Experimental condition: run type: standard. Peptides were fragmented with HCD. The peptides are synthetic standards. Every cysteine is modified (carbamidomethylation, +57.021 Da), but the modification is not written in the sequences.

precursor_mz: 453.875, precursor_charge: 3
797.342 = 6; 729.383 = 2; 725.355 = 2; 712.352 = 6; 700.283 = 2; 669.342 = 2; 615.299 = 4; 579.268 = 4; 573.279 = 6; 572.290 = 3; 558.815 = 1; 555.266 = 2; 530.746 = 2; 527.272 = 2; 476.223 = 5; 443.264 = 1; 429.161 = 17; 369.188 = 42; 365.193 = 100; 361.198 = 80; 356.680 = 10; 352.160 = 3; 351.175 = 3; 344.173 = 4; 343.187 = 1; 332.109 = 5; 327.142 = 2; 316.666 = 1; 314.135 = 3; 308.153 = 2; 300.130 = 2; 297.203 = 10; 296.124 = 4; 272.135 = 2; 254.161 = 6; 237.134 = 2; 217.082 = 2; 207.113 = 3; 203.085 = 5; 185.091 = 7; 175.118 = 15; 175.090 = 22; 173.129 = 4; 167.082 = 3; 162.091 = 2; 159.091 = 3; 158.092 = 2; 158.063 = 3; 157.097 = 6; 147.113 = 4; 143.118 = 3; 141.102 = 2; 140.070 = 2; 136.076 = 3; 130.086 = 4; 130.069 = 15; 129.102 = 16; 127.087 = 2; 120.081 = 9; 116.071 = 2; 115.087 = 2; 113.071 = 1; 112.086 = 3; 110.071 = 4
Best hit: MAPSEDPRDWR, firm
Modifications: none
Molecular formula: C57H86N18O19S
Monoisotopic mass: 1358.6037 Da
Share of listed intensity explained: 75%
Neutral mass: 1358.603 Da
Residues the ladder does not order: M1-A2, S4-D6
Peak assignments: 112.086 [imm R-NH3], 157.097 [int PS-CO], 158.092 [y1-NH3], 159.091 [imm W], 167.082 [int PS-H2O], 175.090 [a2], 175.118 [y1], 185.091 [int PS], 203.085 [b2], 217.082 [int SE], 254.161 [int PR], 272.135 [int RD], 296.124 [int PSE-H2O], 308.153 [y4-NH3²⁺], 314.135 [int PSE], 316.666 [y4²⁺], 332.109 [int SED], 343.187 [y2-H2O], 344.173 [y2-NH3], 356.680 [y5-NH3²⁺], 361.198 [y2], 365.193 [y5²⁺], 369.188 [int DPR], 429.161 [int PSED], 476.223 [y3], 530.746 [y8²⁺], 555.266 [int PRDW], 579.268 [y9²⁺], 615.299 [y4-NH3], 712.352 [y5-NH3], 729.383 [y5]